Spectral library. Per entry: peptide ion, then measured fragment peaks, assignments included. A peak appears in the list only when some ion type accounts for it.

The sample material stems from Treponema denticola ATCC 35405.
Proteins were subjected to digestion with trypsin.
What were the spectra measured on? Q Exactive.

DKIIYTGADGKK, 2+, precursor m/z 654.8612
129.102 ... 999 <y1-H2O>, 226.118 ... 457 <b2-H2O>, 244.129 ... 386 <b2>, 357.213 ... 344 <b3>, 952.511 ... 326 <y9>, 839.425 ... 315 <y8>,
339.203 ... 244 <b3-H2O>, 332.229 ... 197 <y3>, 676.362 ... 194 <y7>, 147.113 ... 172 <y1>, 575.314 ... 142 <y6>, 1065.598 ... 138 <y10>,
186.124 ... 123 <internal GK>, 130.086 ... 85 <y1-NH3>, 345.139 ... 77 <internal TGAD>, 447.260 ... 70 <y4>, 136.075 ... 70 <Imm-Y>, 329.219 ... 58 <a3>,
470.297 ... 57 <b4>, 340.183 ... 56 <b3-NH3>, 199.180 ... 55 <internal II-CO>, 301.151 ... 47 <internal DGK>, 934.492 ... 47 <y9-H2O>, 821.414 ... 43 <y8-H2O>,
518.293 ... 38 <y5>, 227.102 ... 37 <b2-NH3>, 275.208 ... 37 <y2>, 227.176 ... 36 <internal II>, 265.119 ... 29 <internal YT>, 442.304 ... 28 <a4>
P(correct): 99%

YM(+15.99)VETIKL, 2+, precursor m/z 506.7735
136.076 ... 999 <Imm-Y>, 260.197 ... 438 <y2>, 311.106 ... 223 <b2>, 312.155 ... 187 <internal VET-H2O>, 247.109 ... 171 <b2-CH4SO>, 330.166 ... 141 <internal VET>,
242.186 ... 79 <y2-H2O>, 373.280 ... 70 <y3>, 243.171 ... 61 <y2-NH3>, 376.153 ... 34 <internal M(+15.99)VE>, 702.438 ... 34 <y6>, 425.239 ... 29 <y7 2+>,
475.221 ... 27 <b4-CH4SO>
P(correct): 95%

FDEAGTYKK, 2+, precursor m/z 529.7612
120.081 ... 999 <Imm-F>, 129.102 ... 870 <y1-H2O>, 263.102 ... 198 <b2>, 235.106 ... 196 <a2>, 136.076 ... 158 <Imm-Y>, 147.113 ... 137 <y1>,
292.165 ... 112 <internal YK>, 275.208 ... 109 <y2>, 130.086 ... 102 <y1-NH3>, 667.378 ... 94 <y6>, 796.423 ... 92 <y7>, 596.340 ... 90 <y5>,
911.447 ... 81 <y8>, 245.075 ... 62 <internal DE>, 438.271 ... 56 <y3>, 261.156 ... 42 <y4-H2O 2+>, 778.410 ... 38 <y7-H2O>, 392.146 ... 34 <b3>,
389.707 ... 30 <y7-H2O 2+>, 257.197 ... 28 <y2-H2O>, 316.114 ... 27 <internal DEA>, 230.114 ... 26 <internal AGT>, 212.104 ... 24 <internal AGT-H2O>, 217.083 ... 18 <internal DE-CO>
P(correct): 99%

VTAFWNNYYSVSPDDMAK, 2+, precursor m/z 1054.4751
676.297 ... 999 <y6>, 254.150 ... 967 <b3-H2O>, 763.328 ... 818 <y7>, 183.113 ... 699 <b2-H2O>, 159.092 ... 627 <Imm-W>, 120.081 ... 553 <Imm-F>,
328.113 ... 485 <internal PDD>, 949.430 ... 360 <y9>, 464.217 ... 356 <y4>, 349.190 ... 337 <y3>, 129.102 ... 308 <y1-H2O>, 136.076 ... 300 <Imm-Y>,
201.123 ... 279 <b2>, 1112.490 ... 243 <y10>, 147.113 ... 241 <y1>, 391.235 ... 220 <a4>, 218.150 ... 218 <y2>, 272.160 ... 208 <b3>,
392.156 ... 204 <internal NNY>, 334.154 ... 181 <internal FW>, 530.189 ... 178 <internal PDDMA>, 301.129 ... 170 <internal WN>, 173.128 ... 168 <a2>, 320.160 ... 168 <internal TAF>,
459.154 ... 161 <internal PDDM>, 155.082 ... 148 <internal TA-H2O>, 130.086 ... 138 <y1-NH3>, 229.094 ... 133 <internal NN>, 306.161 ... 133 <internal FW-CO>, 862.398 ... 132 <y8>,
658.285 ... 111 <y6-H2O>, 579.243 ... 111 <y5>, 173.092 ... 104 <internal TA>, 745.319 ... 91 <y7-H2O>, 1275.555 ... 90 <y11>, 419.232 ... 85 <b4>,
448.198 ... 73 <internal FWN>, 213.087 ... 69 <internal PD>
P(correct): 99%

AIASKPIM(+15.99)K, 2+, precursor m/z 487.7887
157.134 ... 999 <a2>, 129.102 ... 357 <y1-H2O>, 504.285 ... 310 <y4>, 440.287 ... 295 <y4-CH4SO>, 185.129 ... 262 <b2>, 726.451 ... 245 <y7-CH4SO>,
790.450 ... 171 <y7>, 294.148 ... 134 <y2>, 230.150 ... 79 <y2-CH4SO>, 358.179 ... 77 <internal PIM(+15.99)>, 719.414 ... 69 <y6>, 655.415 ... 67 <y6-CH4SO>,
216.134 ... 64 <internal SK>, 147.113 ... 58 <y1>, 211.144 ... 49 <internal PI>, 632.382 ... 46 <y5>, 130.086 ... 42 <y1-NH3>, 395.728 ... 39 <y7 2+>,
183.150 ... 38 <internal PI-CO>, 568.381 ... 31 <y5-CH4SO>, 256.165 ... 26 <b3>, 363.729 ... 25 <y7-CH4SO 2+>, 276.138 ... 23 <y2-H2O>, 772.443 ... 22 <y7-H2O>,
407.233 ... 20 <y3>, 159.076 ... 20 <internal AS>, 198.123 ... 18 <internal SK-H2O>, 328.210 ... 13 <y6-CH4SO 2+>, 287.171 ... 11 <internal ASK>, 269.160 ... 11 <internal ASK-H2O>,
384.224 ... 10 <internal ASKP>, 360.210 ... 10 <y6 2+>
P(correct): 99%

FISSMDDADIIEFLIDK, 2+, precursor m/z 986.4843
233.165 ... 999 <a2>, 120.081 ... 835 <Imm-F>, 261.159 ... 370 <b2>, 262.139 ... 214 <y2>, 635.376 ... 183 <y5>, 375.223 ... 174 <y3>,
488.308 ... 154 <y4>, 390.202 ... 144 <internal IEF>, 764.419 ... 143 <y6>, 877.503 ... 135 <y7>, 147.113 ... 112 <y1>, 417.124 ... 111 <internal DDAD>,
1406.712 ... 98 <y12>, 503.286 ... 95 <internal IIEF>, 129.102 ... 94 <y1-H2O>, 201.123 ... 72 <internal IS>, 243.133 ... 68 <internal IE>, 348.191 ... 68 <b3>,
1711.814 ... 66 <y15>, 1105.613 ... 65 <y9>, 1176.655 ... 64 <y10>, 990.588 ... 63 <y8>, 302.098 ... 60 <internal DDA>, 330.181 ... 59 <b3-H2O>,
1291.675 ... 57 <y11>, 277.118 ... 55 <internal EF>, 175.071 ... 52 <internal SS>, 362.101 ... 48 <internal MDD>, 417.212 ... 48 <b4-H2O>, 421.137 ... 46 <internal SSMD>,
342.202 ... 45 <internal DII>, 415.182 ... 45 <internal DADI>, 130.086 ... 45 <y1-NH3>, 471.242 ... 44 <internal DIIE>, 199.180 ... 39 <internal II-CO>, 247.075 ... 38 <internal MD>,
229.118 ... 38 <internal DI>, 227.176 ... 38 <internal II>, 804.372 ... 34 <y14-NH3 2+>, 372.192 ... 34 <internal IEF-H2O>
P(correct): 99%